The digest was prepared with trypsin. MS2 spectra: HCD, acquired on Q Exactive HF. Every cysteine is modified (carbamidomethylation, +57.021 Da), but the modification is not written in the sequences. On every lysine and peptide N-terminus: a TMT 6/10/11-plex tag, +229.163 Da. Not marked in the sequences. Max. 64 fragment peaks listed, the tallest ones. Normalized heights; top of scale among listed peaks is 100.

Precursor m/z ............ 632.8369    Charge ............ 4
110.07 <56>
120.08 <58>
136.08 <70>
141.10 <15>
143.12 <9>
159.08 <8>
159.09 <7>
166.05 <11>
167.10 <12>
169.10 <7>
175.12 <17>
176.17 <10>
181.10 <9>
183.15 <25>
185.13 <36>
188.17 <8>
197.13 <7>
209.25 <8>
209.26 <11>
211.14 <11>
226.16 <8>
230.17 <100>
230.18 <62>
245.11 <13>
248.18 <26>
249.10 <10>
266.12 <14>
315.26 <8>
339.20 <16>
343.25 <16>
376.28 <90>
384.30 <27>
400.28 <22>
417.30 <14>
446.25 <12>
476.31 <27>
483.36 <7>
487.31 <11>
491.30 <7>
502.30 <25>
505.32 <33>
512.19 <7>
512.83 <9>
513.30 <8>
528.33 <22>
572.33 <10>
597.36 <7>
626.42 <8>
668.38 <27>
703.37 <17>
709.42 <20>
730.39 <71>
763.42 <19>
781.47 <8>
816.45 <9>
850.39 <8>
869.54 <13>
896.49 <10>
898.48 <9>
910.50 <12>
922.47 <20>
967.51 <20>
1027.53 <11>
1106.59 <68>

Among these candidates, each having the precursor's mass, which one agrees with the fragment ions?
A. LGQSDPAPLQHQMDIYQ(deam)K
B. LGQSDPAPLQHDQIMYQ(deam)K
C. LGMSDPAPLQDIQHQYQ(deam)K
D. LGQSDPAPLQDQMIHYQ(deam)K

A. Matching the b and y ions to the spectrum gives 11 for A, 8 for B, 6 for C and 8 for D.

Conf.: 0.99
Fragment annotation:
immonium H 110.07
immonium Y 136.08
intact tag 230.17
a1 315.26
internal-PLQ 339.20
b1 343.25
y1 376.28
b2 400.28
y2-H2O 487.31
y2 505.32
internal-HQMD 512.19
b3 528.33
b4-H2O 597.36
y3 668.38
b5 730.39
y4 781.47
y5 896.49
b7 898.48
b15-NH3^2 922.47
y6 1027.53